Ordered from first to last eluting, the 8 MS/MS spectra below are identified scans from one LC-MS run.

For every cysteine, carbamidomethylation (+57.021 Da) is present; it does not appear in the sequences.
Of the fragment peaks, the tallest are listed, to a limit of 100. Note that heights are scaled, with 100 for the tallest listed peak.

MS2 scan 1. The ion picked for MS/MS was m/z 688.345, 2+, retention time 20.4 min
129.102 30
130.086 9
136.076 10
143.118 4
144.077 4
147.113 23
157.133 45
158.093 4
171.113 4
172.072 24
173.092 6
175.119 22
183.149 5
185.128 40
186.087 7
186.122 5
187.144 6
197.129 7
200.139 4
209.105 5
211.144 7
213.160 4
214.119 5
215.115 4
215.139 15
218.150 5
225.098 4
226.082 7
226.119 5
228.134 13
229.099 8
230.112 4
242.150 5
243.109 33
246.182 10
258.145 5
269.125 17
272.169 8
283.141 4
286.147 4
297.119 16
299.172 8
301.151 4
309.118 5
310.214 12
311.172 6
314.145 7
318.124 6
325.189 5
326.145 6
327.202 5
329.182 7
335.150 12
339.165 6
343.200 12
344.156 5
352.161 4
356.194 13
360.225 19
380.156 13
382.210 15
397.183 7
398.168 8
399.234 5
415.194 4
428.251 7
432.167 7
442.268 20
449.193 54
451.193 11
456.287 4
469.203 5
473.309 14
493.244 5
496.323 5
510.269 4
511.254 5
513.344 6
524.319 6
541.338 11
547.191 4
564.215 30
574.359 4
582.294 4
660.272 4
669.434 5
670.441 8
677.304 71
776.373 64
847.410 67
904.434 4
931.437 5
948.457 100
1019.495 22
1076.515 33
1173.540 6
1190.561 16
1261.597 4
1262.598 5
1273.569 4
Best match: LANGATAVIDNCR at M+1 (99%)
Modifications: only the fixed ones | Monoisotopic mass: 1373.6721 Da | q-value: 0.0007
Fragment annotation:
* 175.12 = y1
* 335.15 = y2
* 449.19 = y3
* 564.22 = y4
* 677.30 = y5
* 776.37 = y6
* 847.41 = y7
* 948.46 = y8
* 1019.50 = y9
* 1076.52 = y10
* 1190.56 = y11
* 1261.60 = y12
* 185.13 = b2
* 299.17 = b3
* 356.19 = b4
* 158.09 = y1-NH3
* 318.12 = y2-NH3
* 432.17 = y3-NH3
* 547.19 = y4-NH3
* 660.27 = y5-NH3
* 931.44 = y8-NH3
* 1173.54 = y11-NH3
* 339.17 = b4-NH3
* 510.27 = b6-H2O
* 511.25 = b6-NH3
* 582.29 = b7-NH3
* 157.13 = a2
* 143.12 = internal-AV-CO
* 144.08 = internal-NG-CO
* 171.11 = internal-AV
* 172.07 = internal-NG
* 173.09 = internal-AT
* 186.09 = internal-AN
* 213.16 = internal-VI
* 230.11 = internal-GAT
* 243.11 = internal-ANG
* 301.15 = internal-GATA
* 314.15 = internal-ANGA
* 343.20 = internal-ATAV
* 344.16 = internal-NGAT
* 1262.60 = y12 iso1

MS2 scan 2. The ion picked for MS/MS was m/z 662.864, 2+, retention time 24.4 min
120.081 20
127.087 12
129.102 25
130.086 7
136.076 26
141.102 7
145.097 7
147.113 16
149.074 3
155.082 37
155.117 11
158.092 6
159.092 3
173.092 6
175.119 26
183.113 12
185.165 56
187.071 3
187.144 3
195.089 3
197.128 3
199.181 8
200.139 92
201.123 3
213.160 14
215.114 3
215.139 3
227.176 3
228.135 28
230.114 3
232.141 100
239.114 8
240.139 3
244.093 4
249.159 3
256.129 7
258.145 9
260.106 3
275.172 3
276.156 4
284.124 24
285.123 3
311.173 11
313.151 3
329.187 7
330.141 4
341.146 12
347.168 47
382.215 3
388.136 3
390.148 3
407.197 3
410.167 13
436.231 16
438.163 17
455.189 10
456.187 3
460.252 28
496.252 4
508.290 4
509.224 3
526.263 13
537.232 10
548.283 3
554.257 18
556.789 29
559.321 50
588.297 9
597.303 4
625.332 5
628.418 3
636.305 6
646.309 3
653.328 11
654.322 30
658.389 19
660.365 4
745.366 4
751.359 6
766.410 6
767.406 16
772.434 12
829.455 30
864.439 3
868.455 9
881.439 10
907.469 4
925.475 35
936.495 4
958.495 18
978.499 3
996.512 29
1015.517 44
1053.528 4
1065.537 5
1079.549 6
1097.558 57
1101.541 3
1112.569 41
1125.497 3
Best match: LVPGEGNVVIN(deam)GR (99%)
Modifications: deamidation on N11 | Monoisotopic mass: 1323.7147 Da | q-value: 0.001
Fragment annotation:
* 175.12 = y1
* 232.14 = y2
* 347.17 = y3
* 460.25 = y4
* 559.32 = y5
* 658.39 = y6
* 772.43 = y7
* 829.46 = y8
* 958.50 = y9
* 1015.52 = y10
* 1112.57 = y11
* 556.79 = y11++
* 213.16 = b2
* 766.41 = b8
* 158.09 = y1-NH3
* 215.11 = y2-NH3
* 330.14 = y3-NH3
* 185.17 = a2
* 244.09 = internal-GEG
* 284.12 = internal-PGE
* 341.15 = internal-PGEG
* 455.19 = internal-PGEGN
* 554.26 = internal-PGEGNV

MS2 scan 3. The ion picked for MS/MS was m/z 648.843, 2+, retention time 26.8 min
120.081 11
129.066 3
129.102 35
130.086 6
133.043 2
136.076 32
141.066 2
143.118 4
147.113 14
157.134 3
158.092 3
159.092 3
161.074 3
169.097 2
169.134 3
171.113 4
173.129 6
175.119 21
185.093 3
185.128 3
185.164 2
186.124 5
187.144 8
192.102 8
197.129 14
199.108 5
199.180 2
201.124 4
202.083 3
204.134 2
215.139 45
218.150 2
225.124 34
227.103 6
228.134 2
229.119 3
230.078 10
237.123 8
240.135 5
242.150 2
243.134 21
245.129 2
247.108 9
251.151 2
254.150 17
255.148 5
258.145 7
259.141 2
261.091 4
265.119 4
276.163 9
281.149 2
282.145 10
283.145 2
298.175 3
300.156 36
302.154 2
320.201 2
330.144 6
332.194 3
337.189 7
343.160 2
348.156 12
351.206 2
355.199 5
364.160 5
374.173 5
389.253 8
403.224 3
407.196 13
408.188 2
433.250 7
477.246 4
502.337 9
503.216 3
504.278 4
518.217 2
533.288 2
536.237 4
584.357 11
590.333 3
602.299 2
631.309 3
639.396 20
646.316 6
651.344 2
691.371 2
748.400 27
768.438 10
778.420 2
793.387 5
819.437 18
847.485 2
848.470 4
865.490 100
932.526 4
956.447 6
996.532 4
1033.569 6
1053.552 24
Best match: ELGMPEHLITR at M+1 (99%)
Modifications: none | Monoisotopic mass: 1294.6704 Da | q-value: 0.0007
Fragment annotation:
* 175.12 = y1
* 389.25 = y3
* 502.34 = y4
* 639.40 = y5
* 320.20 = y5++
* 768.44 = y6
* 865.49 = y7
* 433.25 = y7++
* 996.53 = y8
* 1053.55 = y9
* 243.13 = b2
* 300.16 = b3
* 158.09 = y1-NH3
* 259.14 = y2-NH3
* 847.49 = y7-H2O
* 848.47 = y7-NH3
* 225.12 = b2-H2O
* 282.15 = b3-H2O
* 215.14 = a2
* 143.12 = internal-LG-CO
* 171.11 = internal-LG
* 199.11 = internal-PE-CO
* 227.10 = internal-PE
* 251.15 = internal-HL
* 302.15 = internal-LGM
* 364.16 = internal-PEH
* 477.25 = internal-PEHL
* 590.33 = internal-PEHLI

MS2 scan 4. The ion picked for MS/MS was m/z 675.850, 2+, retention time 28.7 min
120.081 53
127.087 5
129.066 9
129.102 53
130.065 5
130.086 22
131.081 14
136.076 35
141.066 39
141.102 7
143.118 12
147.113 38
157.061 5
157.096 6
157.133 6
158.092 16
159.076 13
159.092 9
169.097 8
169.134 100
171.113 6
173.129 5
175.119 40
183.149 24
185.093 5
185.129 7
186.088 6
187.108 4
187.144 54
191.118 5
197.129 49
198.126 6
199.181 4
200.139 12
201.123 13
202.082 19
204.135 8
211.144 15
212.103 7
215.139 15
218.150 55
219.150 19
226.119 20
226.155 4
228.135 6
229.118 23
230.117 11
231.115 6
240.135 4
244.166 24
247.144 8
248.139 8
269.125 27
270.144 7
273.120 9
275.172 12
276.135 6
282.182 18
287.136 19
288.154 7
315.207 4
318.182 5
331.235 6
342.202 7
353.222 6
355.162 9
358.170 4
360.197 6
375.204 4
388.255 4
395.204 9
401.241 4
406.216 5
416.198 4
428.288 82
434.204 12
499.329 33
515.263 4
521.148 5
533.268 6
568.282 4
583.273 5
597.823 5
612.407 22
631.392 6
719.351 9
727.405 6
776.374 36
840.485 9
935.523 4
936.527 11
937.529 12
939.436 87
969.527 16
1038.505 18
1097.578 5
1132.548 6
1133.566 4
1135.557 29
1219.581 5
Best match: TLPVYGGQMIDR at M+1 (99%)
Modifications: none | Monoisotopic mass: 1348.6809 Da | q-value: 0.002
Fragment annotation:
* 175.12 = y1
* 719.35 = y6
* 776.37 = y7
* 939.44 = y8
* 1038.51 = y9
* 1135.56 = y10
* 568.28 = y10++
* 215.14 = b2
* 158.09 = y1-NH3
* 273.12 = y2-NH3
* 197.13 = b2-H2O
* 187.14 = a2
* 136.08 = imm(Y)

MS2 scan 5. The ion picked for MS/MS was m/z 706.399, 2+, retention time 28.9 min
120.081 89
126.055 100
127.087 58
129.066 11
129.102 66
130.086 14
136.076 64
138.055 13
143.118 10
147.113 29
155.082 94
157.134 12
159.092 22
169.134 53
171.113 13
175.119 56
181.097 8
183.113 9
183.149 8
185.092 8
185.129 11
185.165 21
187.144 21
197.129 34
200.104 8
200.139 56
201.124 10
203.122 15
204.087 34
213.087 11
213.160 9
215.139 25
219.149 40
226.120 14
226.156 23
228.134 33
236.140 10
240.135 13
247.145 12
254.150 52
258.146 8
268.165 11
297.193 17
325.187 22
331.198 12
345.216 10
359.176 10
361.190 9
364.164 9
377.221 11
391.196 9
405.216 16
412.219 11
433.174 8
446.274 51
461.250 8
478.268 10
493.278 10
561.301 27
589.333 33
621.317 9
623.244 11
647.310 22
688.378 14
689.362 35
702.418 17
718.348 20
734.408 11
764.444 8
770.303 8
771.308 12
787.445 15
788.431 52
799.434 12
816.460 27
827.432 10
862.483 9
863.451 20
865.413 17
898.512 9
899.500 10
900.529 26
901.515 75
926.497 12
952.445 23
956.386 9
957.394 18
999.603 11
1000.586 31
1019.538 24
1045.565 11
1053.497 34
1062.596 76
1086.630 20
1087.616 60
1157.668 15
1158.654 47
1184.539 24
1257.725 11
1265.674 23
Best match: GPVASVLVQN(deam)GTLR (99%)
Modifications: deamidation on N10 | Monoisotopic mass: 1410.7831 Da | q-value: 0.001
Fragment annotation:
* 175.12 = y1
* 446.27 = y4
* 561.30 = y5
* 689.36 = y6
* 788.43 = y7
* 901.52 = y8
* 1000.59 = y9
* 1087.62 = y10
* 1158.65 = y11
* 1257.73 = y12
* 155.08 = b2
* 254.15 = b3
* 325.19 = b4
* 412.22 = b5
* 236.14 = b3-H2O
* 493.28 = b6-H2O
* 127.09 = a2
* 226.16 = a3
* 297.19 = a4
* 240.14 = internal-VAS-H2O
* 258.15 = internal-VAS
* 268.17 = internal-PVA

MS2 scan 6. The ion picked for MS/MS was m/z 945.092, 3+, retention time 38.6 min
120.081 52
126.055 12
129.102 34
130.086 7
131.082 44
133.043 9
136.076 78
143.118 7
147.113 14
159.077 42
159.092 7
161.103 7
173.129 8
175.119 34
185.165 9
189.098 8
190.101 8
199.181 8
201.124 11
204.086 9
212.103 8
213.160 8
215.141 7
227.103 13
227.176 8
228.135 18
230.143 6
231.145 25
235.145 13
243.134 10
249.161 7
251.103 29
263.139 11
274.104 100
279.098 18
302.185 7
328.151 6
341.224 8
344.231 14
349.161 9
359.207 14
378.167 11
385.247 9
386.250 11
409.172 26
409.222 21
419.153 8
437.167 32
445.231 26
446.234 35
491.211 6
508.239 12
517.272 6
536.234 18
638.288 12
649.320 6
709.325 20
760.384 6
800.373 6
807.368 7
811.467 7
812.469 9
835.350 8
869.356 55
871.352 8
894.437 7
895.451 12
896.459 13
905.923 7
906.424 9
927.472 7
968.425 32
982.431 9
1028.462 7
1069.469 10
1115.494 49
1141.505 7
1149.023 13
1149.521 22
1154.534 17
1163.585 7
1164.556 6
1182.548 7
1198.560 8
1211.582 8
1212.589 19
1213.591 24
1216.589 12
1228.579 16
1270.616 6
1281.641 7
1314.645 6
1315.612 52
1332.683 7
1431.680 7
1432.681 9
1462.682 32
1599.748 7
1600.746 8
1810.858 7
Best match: SADYVLEDEPNHFSIFVCANDAYR at M+1 (99%)
Modifications: only the fixed ones | Monoisotopic mass: 2831.2497 Da | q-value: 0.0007
Fragment annotation:
* 175.12 = y1
* 409.22 = y3
* 638.29 = y5
* 709.33 = y6
* 869.36 = y7
* 968.43 = y8
* 1115.49 = y9
* 1228.58 = y10
* 1315.61 = y11
* 1462.68 = y12
* 1599.75 = y13
* 800.37 = y13++
* 905.92 = y15++
* 1149.02 = y19++
* 1198.56 = y20++
* 159.08 = b2
* 274.10 = b3
* 437.17 = b4
* 536.23 = b5
* 649.32 = b6
* 419.15 = b4-H2O
* 131.08 = a2
* 409.17 = a4
* 508.24 = a5
* 173.13 = internal-SI-CO
* 185.17 = internal-VL-CO
* 201.12 = internal-SI
* 212.10 = internal-PN
* 213.16 = internal-VL
* 215.14 = internal-LE-CO
* 227.10 = internal-EP
* 235.15 = internal-YV-CO
* 243.13 = internal-LE
* 251.10 = internal-DY-CO
* 263.14 = internal-YV
* 279.10 = internal-DY
* 349.16 = internal-PNH
* 378.17 = internal-DYV
* 120.08 = imm(F)
* 133.04 = imm(C(cam))
* 136.08 = imm(Y)
* 906.42 = y15++ iso1
* 1149.52 = y19++ iso1
* 1600.75 = y13 iso1

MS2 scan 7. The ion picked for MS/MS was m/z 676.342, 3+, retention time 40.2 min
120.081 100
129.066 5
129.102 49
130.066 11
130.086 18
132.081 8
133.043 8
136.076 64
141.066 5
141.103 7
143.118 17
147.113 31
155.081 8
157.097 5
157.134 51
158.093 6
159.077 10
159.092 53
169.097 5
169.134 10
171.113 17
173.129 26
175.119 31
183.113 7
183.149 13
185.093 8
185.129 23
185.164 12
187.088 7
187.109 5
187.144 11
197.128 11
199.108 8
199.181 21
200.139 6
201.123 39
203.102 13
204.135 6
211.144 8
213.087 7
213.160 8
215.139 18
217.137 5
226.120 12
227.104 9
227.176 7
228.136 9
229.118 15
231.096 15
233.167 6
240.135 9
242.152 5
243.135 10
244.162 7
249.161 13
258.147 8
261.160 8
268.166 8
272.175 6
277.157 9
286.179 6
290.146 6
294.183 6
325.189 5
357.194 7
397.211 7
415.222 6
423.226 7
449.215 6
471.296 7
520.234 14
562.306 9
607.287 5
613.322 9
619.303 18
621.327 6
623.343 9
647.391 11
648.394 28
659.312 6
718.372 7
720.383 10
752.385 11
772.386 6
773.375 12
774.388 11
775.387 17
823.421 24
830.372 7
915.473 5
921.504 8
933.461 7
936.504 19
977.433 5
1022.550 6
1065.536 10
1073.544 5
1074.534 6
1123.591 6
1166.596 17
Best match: LGWLTGFTGSAGTGVVTEDR at M+3 (90%)
Modifications: none | Monoisotopic mass: 2023.0011 Da | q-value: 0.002
Fragment annotation:
* 175.12 = y1
* 290.15 = y2
* 520.23 = y4
* 619.30 = y5
* 718.37 = y6
* 775.39 = y7
* 933.46 = y9
* 171.11 = b2
* 357.19 = b3
* 158.09 = y1-NH3
* 915.47 = b9-H2O
* 1073.54 = b11-H2O
* 143.12 = a2
* 240.14 = internal-TGV-H2O
* 258.15 = internal-TGV
* 120.08 = imm(F)
* 159.09 = imm(W)

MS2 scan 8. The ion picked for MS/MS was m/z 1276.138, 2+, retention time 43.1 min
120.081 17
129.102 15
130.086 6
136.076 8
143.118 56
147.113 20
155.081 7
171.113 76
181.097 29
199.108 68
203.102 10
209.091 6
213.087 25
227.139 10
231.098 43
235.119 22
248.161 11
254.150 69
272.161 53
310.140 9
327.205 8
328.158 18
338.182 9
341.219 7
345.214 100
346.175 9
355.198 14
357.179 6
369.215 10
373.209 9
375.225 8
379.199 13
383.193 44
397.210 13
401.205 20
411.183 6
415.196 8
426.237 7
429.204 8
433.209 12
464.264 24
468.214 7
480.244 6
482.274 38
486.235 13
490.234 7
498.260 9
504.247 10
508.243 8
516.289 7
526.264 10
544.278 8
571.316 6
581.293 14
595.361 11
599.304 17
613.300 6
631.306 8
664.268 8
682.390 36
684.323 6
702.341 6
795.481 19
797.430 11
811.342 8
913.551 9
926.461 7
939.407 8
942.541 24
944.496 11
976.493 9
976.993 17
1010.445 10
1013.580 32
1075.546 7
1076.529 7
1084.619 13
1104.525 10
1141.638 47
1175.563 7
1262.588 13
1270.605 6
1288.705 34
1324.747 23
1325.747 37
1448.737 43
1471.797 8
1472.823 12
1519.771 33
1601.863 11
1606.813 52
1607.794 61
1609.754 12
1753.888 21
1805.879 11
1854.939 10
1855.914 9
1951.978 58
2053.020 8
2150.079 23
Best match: GITEPTPTFSACFGAAFLSLHPTK at M+1 (99%)
Modifications: only the fixed ones | Monoisotopic mass: 2549.2624 Da | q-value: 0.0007
Fragment annotation:
* 147.11 = y1
* 248.16 = y2
* 345.21 = y3
* 482.27 = y4
* 595.36 = y5
* 682.39 = y6
* 795.48 = y7
* 942.54 = y8
* 1013.58 = y9
* 1084.62 = y10
* 1141.64 = y11
* 1288.71 = y12
* 1448.74 = y13
* 1519.77 = y14
* 1606.81 = y15
* 1753.89 = y16
* 1854.94 = y17
* 1951.98 = y18
* 976.49 = y18++
* 2053.02 = y19
* 2150.08 = y20
* 1075.55 = y20++
* 171.11 = b2
* 272.16 = b3
* 401.21 = b4
* 498.26 = b5
* 599.30 = b6
* 1262.59 = b12
* 129.10 = y1-H2O
* 130.09 = y1-NH3
* 327.21 = y3-H2O
* 464.26 = y4-H2O
* 254.15 = b3-H2O
* 383.19 = b4-H2O
* 480.24 = b5-H2O
* 581.29 = b6-H2O
* 926.46 = b9-H2O
* 143.12 = a2
* 373.21 = a4
* 181.10 = internal-PT-H2O
* 199.11 = internal-PT
* 203.10 = internal-TE-CO
* 213.09 = internal-TE-H2O
* 231.10 = internal-TE
* 235.12 = internal-HP
* 338.18 = internal-SLH
* 346.18 = internal-PTF
* 397.21 = internal-PTPT
* 433.21 = internal-PTFS
* 504.25 = internal-PTFSA
* 544.28 = internal-PTPTF
* 631.31 = internal-PTPTFS
* 120.08 = imm(F)
* 976.99 = y18++ iso1

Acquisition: Digestion of the proteins employed trypsin. Peptides were fragmented with HCD and the spectra were recorded on Q Exactive HF.